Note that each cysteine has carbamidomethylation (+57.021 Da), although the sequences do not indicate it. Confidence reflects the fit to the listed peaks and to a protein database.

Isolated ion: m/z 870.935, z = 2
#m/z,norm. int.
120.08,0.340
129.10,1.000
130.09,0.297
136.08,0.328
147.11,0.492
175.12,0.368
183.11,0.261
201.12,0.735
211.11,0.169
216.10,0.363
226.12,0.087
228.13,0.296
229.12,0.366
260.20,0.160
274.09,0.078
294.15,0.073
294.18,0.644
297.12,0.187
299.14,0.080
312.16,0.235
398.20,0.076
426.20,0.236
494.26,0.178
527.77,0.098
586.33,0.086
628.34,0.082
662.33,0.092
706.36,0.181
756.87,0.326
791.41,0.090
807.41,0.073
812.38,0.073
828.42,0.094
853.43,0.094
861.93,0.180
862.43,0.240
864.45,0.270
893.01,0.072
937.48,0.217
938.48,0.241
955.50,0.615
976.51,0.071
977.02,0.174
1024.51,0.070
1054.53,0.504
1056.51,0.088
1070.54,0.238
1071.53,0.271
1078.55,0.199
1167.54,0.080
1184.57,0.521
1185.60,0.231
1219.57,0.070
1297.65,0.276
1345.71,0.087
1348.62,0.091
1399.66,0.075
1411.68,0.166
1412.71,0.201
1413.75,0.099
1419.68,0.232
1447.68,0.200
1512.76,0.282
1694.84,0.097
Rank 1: EVTNLNDYRENVFK (high, 99%)
PTMs: none | Molecular formula: C76H117N21O26 | Cleavages seen: 9 of 13 | Source protein: Acidic leucine-rich nuclear phosphoprotein 32 family member A (ANP32A, P39687) | Position in protein: 124-137 | Species: Homo sapiens | Residues whose order the peaks leave open: E1-V2, Y8-N11
Peak labels: y1 (147.11), y2 (294.18), y7 (955.50), y8 (1070.54), y9 (1184.57), y10 (1297.65), y11 (1411.68), y11²⁺ (706.36), y12 (1512.76), y12²⁺ (756.87), b2 (229.12), b11 (1348.62), b12 (1447.68), y1-H2O (129.10), y1-NH3 (130.09), y7-H2O (937.48), y7-NH3 (938.48), y9-NH3 (1167.54), b2-H2O (211.11), b3-H2O (312.16), b4-H2O (426.20), a2 (201.12), precursor-H2O²⁺ (861.93), precursor-NH3²⁺ (862.43), internal TN (216.10), internal NL (228.13), immonium F (120.08), immonium Y (136.08), y8 iso1 (1071.53)

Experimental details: The sample was obtained from Homo sapiens. Conditions of this sample: material: colon mucosa biopsy (sigmoid); clinical group: ulcerative colitis (non-inflamed tissue); method: nanoLC C18, Q Exactive Plus, positive DDA, label-free. Fragmentation | HCD.